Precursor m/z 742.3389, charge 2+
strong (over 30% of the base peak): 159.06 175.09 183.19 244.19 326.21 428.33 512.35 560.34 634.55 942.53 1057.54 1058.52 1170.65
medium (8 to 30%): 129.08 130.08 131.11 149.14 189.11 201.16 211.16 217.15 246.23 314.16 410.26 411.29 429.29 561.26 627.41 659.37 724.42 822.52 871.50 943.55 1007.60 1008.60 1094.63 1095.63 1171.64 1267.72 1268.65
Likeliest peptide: TDPLDAEDDSLHR (prob. 99%)
Modified residues: none
Error: +3.1 ppm
Intensity explained: 50%
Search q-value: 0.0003
From protein: oxoglutarate dehydrogenase (succinyl-transferring) (Tb11.01.1740, Q383T1)
Protein positions: 135-147
Observed mass: 1482.663 Da
Order taken from the database: T1-D2, E7-D8, S10-H12
Marked peaks: 175.09 [y1], 189.11 [a2], 217.15 [b2], 314.16 [b3], 410.26 [b4-NH3], 512.35 [y4], 627.41 [y5], 634.55 [y11²⁺], 724.42 [b7-H2O or y6-H2O], 871.50 [y7], 942.53 [y8], 943.55 [y8 isotope], 1057.54 [y9], 1058.52 [y9 isotope], 1170.65 [y10], 1171.64 [y10 isotope], 1267.72 [y11], 1268.65 [y11 isotope]

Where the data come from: The material is from Trypanosoma brucei. Sample details: strain: procyclic form 29-13; material: mitochondrial extract; extract: streptavidin pulldown of biotinylated proteins; genotype: RESC8-TurboID, RESC14 RNAi. The peptides come from proteins digested with trypsin. Instrument: Orbitrap Fusion Lumos; fragmentation: HCD. Fragments were measured at unit resolution, so match them within 0.5 m/z.